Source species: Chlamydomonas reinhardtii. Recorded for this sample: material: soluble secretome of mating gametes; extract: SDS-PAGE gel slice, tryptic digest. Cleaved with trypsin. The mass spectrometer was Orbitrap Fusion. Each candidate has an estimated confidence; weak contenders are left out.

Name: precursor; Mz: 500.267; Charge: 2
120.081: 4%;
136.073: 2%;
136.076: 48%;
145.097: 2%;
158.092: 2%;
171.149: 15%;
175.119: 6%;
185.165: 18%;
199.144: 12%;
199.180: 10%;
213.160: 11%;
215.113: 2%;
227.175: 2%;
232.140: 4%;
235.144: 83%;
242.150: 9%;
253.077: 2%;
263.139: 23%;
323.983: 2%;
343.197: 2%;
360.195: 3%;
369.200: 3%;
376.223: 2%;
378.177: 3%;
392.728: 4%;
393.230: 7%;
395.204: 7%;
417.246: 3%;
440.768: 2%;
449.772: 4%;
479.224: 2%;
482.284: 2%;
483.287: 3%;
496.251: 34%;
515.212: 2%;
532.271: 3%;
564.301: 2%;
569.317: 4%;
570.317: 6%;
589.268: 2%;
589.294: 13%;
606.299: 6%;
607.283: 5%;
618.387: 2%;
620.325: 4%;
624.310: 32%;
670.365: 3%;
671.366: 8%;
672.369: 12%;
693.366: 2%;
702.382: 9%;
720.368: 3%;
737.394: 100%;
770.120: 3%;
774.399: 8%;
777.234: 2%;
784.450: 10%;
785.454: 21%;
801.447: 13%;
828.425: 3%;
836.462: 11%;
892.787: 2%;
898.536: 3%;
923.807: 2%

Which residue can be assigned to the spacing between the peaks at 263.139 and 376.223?
The observed gap, 113.084, agrees with the residue mass of leucine or isoleucine (L/I), 113.084.

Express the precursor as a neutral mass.
998.519 Da, i.e. (m/z − 1.00728) × 2.

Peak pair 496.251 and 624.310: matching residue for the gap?
The separation is 128.059, consistent with glutamine (Q) at residue mass 128.059.

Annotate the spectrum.
175.119  y1+ +R
232.140  y2+ +G
395.204  y3+ +Y
496.251  y4+ +T
624.310  y5+ +Q
737.394  y6+ +L
369.200  y6++
836.462  y7+ +V
263.139  b2+ +YV
376.223  b3+ +L
158.092  y1-NH3+
215.113  y2-NH3+
378.177  y3-NH3+
479.224  y4-NH3+
606.299  y5-H2O+
607.283  y5-NH3+
720.368  y6-NH3+
360.195  y6-H2O++
235.144  a2+
185.165  internal VL-CO
213.160  internal VL
242.150  internal LQ
343.197  internal LQT
136.076  immonium Y

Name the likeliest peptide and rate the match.
1. YVLQTYGR (0.99)

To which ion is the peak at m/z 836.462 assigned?
m/z 836.462 corresponds to y7+, i.e. the last 7 residues (VLQTYGR), charge 1+.

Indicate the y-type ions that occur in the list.
y1, y2, y3, y4, y5, y6 and y7.